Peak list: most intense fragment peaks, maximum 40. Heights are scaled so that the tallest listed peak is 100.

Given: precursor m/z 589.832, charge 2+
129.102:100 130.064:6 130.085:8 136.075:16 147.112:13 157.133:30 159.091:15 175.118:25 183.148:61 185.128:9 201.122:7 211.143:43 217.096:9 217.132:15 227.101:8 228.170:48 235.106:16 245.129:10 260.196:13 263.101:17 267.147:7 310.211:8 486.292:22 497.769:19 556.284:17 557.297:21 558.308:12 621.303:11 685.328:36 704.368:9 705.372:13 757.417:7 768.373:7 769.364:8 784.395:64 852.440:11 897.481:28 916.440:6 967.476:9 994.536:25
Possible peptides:
* ALPLVEAFYR (very high)
Formula: C57H87N13O14; Calculated monoisotopic mass: 1177.6495 Da; Backbone bonds with an ion: 6 of 9; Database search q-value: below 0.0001; From protein: 3-hydroxyisobutyrate dehydrogenase (PTTT1_LOCUS53018, A0A8J9T7E0); Protein positions: 45-54; Observed mass: 1177.649 Da; Residues whose order the peaks leave open: A1-L2, A7-Y9
Annotated peaks: Imm-Y (136.075) | a2 (157.133) | y1 (175.118) | b2 (185.128) | internal PLV (310.211) | y8++ (497.769) | y4 (556.284) | y5 (685.328) | y6 (784.395) | y7 (897.481) | y8 (994.536)

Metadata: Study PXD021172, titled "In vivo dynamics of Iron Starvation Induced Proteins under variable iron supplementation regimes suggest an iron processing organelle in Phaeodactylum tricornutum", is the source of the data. The material is from Phaeodactylum tricornutum. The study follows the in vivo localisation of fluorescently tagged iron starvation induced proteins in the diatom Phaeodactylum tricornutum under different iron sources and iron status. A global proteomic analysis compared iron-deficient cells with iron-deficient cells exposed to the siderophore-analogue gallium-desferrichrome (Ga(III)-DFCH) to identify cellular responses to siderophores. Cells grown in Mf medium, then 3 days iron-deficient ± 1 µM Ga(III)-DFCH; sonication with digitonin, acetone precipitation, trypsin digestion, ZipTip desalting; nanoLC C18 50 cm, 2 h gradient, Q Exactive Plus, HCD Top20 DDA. Recorded for this sample: material: cells. Enzyme used for proteolysis: trypsin. Instrument: Q Exactive Plus.